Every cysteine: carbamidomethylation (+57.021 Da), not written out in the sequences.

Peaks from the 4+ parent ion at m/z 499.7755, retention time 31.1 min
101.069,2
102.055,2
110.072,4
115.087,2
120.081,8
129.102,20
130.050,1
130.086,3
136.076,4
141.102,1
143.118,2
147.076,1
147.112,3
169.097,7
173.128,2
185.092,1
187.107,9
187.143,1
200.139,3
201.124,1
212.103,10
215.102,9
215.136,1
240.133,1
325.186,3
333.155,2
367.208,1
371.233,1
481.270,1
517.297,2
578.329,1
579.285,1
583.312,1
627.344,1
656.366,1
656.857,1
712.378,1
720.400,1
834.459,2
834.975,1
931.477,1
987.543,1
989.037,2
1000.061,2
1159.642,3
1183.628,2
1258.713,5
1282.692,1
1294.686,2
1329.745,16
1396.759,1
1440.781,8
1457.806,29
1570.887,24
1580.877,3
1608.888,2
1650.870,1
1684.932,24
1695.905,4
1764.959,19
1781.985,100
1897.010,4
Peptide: VDPNIQAVRTQEKEQIK
P(correct): 99%
Theoretical neutral mass: 1995.0749 Da
Precursor error: -1.0 ppm
Explained intensity: 80%
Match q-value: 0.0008
Protein: Keratin, type II cytoskeletal 8 (Krt8, P11679)
Location: 86-102
Species: Mus musculus
Precursor neutral mass: 1995.073 Da
Interpreted peaks: y1 (147.112) | y4 (517.297) | y9 (1159.642) | y10 (1258.713) | y11 (1329.745) | y12 (1457.806) | y13 (1570.887) | y14 (1684.932) | y15 (1781.985) | y16 (1897.010) | b2 (215.102) | y1-H2O (129.102) | y1-NH3 (130.086) | y3-NH3 (371.233) | y11-H2O^2+ (656.366) | y11-NH3^2+ (656.857) | y12-NH3 (1440.781) | y12-H2O^2+ (720.400) | y14-NH3^2+ (834.459) | y15-NH3 (1764.959) | a2 (187.107) | internal PN (212.103) | internal PNI (325.186) | Imm-Q (101.069) | Imm-E (102.055)

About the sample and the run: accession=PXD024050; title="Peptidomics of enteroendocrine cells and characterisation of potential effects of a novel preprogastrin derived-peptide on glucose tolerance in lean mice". The sample was sourced from Mus musculus. Was there a digestion step? No, the peptides were measured without protease treatment. Measurements were performed with Q Exactive as the instrument.